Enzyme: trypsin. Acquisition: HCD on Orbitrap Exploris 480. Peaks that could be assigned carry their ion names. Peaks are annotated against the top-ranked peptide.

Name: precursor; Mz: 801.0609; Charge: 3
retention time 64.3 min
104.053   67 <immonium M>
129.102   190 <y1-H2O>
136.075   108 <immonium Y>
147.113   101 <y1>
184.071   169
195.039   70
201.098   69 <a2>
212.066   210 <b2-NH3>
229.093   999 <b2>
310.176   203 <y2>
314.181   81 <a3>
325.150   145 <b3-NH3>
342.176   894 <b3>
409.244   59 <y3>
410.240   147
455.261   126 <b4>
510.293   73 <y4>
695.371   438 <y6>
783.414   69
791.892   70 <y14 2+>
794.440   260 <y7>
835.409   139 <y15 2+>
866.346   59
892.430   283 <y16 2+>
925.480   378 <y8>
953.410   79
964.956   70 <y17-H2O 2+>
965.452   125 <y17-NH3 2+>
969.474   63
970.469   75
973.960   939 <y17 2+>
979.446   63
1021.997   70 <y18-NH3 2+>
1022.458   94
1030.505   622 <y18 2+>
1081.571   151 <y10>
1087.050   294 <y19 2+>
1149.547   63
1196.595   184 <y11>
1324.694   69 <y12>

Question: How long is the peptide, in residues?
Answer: The peptide has 21 residues.

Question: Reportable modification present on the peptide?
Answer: No, there is none to report.

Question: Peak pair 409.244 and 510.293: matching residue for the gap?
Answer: Delta = 101.049; match: threonine (T) (residue mass 101.048).

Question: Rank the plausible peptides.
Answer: NNLIYNSEEKDGVMVGQTVYK, 0.99

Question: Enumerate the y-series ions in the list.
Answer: y1, y2, y3, y4, y6, y7, y8, y10, y11, y12, y14, y15, y16, y17, y18 and y19.